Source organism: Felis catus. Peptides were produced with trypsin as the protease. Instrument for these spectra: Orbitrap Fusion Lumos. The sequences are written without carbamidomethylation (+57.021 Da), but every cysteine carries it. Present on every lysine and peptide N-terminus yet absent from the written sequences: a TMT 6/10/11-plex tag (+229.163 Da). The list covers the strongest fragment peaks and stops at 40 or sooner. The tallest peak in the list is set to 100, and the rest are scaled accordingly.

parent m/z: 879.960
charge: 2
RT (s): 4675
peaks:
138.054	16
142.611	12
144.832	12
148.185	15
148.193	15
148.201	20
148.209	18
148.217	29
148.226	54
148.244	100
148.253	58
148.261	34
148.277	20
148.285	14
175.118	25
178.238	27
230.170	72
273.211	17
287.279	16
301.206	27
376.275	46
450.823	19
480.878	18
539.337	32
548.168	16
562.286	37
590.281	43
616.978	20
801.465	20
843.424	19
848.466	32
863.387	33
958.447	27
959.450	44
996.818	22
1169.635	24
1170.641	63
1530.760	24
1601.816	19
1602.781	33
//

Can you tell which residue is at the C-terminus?
Lysine, K.

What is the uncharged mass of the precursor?
1757.905 Da, where the mass equals 2 times (m/z − 1.00728).

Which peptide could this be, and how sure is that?
ACEPGVDYVYK, 0.99

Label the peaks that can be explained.
230.170 -> intact tag; 273.211 -> a1; 301.206 -> b1; 376.275 -> y1; 539.337 -> y2; 562.286 -> a3; 590.281 -> b3; 801.465 -> y4; 843.424 -> b6; 958.447 -> b7; 1169.635 -> y8